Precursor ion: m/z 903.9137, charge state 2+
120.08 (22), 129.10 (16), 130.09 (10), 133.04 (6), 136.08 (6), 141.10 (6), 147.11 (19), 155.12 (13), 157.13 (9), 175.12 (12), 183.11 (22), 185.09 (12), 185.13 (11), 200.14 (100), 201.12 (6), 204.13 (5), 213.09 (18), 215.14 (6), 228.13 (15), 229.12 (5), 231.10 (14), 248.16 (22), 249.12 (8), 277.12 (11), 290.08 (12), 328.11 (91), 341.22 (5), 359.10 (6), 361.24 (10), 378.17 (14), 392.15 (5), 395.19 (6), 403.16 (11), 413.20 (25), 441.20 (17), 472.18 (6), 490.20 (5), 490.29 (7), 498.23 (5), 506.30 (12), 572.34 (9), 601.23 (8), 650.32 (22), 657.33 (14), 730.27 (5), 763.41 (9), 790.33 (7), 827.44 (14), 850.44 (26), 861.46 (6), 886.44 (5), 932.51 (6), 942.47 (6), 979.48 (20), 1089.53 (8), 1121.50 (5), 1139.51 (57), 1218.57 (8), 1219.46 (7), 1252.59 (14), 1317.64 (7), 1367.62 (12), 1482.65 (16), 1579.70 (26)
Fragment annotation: 147.11: y1 +K | 248.16: y2 +T | 361.24: y3 +I | 490.29: y4 +E | 650.32: y5 +C[Carbamidomethyl] | 763.41: y6 +L | 850.44: y7 +S | 979.48: y8 +E | 1139.51: y9 +C[Carbamidomethyl] | 1252.59: y10 +I | 1367.62: y11 +D | 1482.65: y12 +D | 1579.70: y13 +P | 228.13: b2 +NL | 129.10: y1-H2O | 130.09: y1-NH3 | 1121.50: y9-H2O | 200.14: a2 | 183.11: int. SL-H2O | 185.09: int. PD-CO | 201.12: int. SL | 213.09: int. PD | 215.14: int. IT | 229.12: int. DI | 290.08: int. C[Carbamidomethyl]E | 328.11: int. PDD | 403.16: int. IC[Carbamidomethyl]E | 441.20: int. LPDD | 490.20: int. IC[Carbamidomethyl]ES | 601.23: int. PDDIC[Carbamidomethyl] | 730.27: int. PDDIC[Carbamidomethyl]E | 133.04: imm. C(cam)
Assignment: NLPDDIC[Carbamidomethyl]ESLC[Carbamidomethyl]EITK 99%
Chemical formula: C74H123N19O29S2
Error: -2.6 ppm
Matched intensity: 68%
Backbone bonds with an ion: 13 of 14
Precursor neutral mass: 1805.813 Da
Order not fixed by the main ion series: N1-L2

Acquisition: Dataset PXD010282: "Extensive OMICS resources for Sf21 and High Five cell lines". Species listed for the study: Spodoptera frugiperda and Trichoplusia ni. Enzymatic digestion was performed using trypsin. Peaks come from MaxQuant's processed lists, in which most multiply charged fragments are given as 1+.